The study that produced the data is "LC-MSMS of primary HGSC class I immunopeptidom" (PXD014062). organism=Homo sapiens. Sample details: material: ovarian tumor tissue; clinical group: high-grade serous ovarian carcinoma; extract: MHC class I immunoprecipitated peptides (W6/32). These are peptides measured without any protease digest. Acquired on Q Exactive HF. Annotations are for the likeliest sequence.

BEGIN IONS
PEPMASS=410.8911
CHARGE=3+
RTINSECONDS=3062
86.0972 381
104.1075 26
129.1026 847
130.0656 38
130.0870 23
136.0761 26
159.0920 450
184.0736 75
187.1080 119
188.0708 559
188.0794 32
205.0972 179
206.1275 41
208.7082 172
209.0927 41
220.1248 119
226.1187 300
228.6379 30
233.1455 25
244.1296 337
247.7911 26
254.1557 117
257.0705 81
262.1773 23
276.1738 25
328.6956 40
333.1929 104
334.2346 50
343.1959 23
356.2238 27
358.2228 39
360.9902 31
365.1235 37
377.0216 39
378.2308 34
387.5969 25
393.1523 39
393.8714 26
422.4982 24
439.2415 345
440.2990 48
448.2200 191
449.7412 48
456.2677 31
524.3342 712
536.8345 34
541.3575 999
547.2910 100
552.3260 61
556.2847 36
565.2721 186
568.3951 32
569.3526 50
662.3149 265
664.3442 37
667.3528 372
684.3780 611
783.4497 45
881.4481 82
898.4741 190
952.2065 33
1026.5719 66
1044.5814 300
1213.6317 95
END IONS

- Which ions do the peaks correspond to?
  * 205.0972 = y1 +W
* 333.1929 = y2 +K
* 448.2200 = y3 +D
* 547.2910 = y4 +V
* 662.3149 = y5 +D
* 456.2677 = b4
* 228.6379 = b4²⁺
* 569.3526 = b5 +I
* 684.3780 = b6 +D
* 783.4497 = b7 +V
* 898.4741 = b8 +D
* 449.7412 = b8²⁺
* 1026.5719 = b9 +K
* 439.2415 = b4-NH3
* 220.1248 = b4-NH3²⁺
* 552.3260 = b5-NH3
* 276.1738 = b5-H2O²⁺
* 667.3528 = b6-NH3
* 881.4481 = b8-NH3
* 541.3575 = a5
* 343.1959 = int. VDK
* 86.0972 = L/I immonium
* 159.0920 = W immonium

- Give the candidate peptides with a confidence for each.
  KRNGIDVDKW (firm)

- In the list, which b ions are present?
  b4, b5, b6, b7, b8 and b9.

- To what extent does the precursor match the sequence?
  The calculated value is m/z 410.8912, and the resulting error is -0.2 ppm.